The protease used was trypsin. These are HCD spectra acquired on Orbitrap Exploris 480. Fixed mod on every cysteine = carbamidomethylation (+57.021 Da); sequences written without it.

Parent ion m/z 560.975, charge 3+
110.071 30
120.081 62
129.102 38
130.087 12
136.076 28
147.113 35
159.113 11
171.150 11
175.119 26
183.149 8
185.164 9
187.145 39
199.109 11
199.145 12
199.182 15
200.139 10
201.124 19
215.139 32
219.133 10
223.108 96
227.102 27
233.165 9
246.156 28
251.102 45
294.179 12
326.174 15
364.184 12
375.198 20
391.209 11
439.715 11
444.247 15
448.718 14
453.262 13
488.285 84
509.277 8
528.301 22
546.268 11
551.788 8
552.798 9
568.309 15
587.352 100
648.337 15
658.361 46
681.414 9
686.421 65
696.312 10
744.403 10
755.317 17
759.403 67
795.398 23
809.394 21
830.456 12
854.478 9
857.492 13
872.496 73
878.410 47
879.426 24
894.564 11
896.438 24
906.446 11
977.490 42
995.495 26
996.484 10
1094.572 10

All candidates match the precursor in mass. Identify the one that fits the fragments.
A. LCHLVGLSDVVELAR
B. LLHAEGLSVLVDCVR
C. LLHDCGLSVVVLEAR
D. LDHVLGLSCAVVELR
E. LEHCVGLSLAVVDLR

C, namely LLHDCGLSVVVLEAR.

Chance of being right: 0.99
Fragment matches: y1 at 175.119; y2 at 246.156; y3 at 375.198; y4 at 488.285; y5 at 587.352; y5^2 at 294.179; y6 at 686.421; b6 at 696.312; b7 at 809.394; b8 at 896.438; b8^2 at 448.718; b9 at 995.495; b10 at 1094.572; b8-H2O at 878.410; b8-H2O^2 at 439.715; b9-H2O at 977.490; a2 at 199.182; imm. H at 110.071